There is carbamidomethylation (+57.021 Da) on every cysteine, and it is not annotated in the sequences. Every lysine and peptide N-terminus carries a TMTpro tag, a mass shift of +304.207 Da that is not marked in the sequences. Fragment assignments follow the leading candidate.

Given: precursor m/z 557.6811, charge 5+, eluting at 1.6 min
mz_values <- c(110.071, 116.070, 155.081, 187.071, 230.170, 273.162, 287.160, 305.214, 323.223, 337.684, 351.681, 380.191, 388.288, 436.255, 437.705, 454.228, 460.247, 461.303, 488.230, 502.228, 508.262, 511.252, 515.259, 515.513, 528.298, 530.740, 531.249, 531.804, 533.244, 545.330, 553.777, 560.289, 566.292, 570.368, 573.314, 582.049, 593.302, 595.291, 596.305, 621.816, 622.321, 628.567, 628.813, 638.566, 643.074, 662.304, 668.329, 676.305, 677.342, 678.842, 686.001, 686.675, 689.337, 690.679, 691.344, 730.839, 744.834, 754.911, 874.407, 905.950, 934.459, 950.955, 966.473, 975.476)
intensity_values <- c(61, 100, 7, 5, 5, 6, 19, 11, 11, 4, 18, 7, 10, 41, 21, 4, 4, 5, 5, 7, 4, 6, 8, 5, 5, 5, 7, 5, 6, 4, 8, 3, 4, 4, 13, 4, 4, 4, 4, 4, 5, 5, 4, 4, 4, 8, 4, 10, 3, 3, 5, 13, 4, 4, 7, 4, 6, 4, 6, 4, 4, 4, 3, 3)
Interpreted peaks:
* 116.070 = y1
* 436.255 = b1
* 573.314 = b2
* 287.160 = b2(2+)
* 351.681 = b3(2+)
* 380.191 = b4(2+)
* 874.407 = b5
* 437.705 = b5(2+)
* 502.228 = b6(2+)
* 530.740 = b7(2+)
* 676.305 = b10(2+)
* 744.834 = b11(2+)
* 686.675 = b13(3+)
* 155.081 = GP internal
* 187.071 = EG internal
* 454.228 = PGLGE internal
* 511.252 = PGLGEG internal
* 570.368 = HK internal
* 110.071 = H immonium
* 305.214 = whole tag
Proposed peptides: {"MHEGDEGPGHHHKPGLGEGTP": "confident"}
Molecular formula: C107[13C]14H184N32[15N]4O37S | Calculated monoisotopic mass: 2783.3695 Da | Intensity explained: 63% | Cleavages seen: 11 of 20 | Protein: Protein S100-A9 (S100A9, P06702) | Protein positions: 94-114 | Species: Homo sapiens | Measured neutral mass: 2783.369 Da | Stretches of unproven order: P8-H10, H12-K13, P14-T20

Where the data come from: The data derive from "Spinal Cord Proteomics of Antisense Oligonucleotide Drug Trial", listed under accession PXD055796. Origin (species): Homo sapiens. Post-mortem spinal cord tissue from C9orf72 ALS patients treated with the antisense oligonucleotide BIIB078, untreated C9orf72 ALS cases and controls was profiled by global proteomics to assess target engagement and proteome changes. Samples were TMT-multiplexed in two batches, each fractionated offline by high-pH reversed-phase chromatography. Sample conditions: run type: fraction series; material: spinal cord tissue; extract: high-pH reversed-phase peptide fraction; fraction: 62. The digesting enzyme was trypsin. The spectra come from Orbitrap Astral, and fragmentation was by HCD.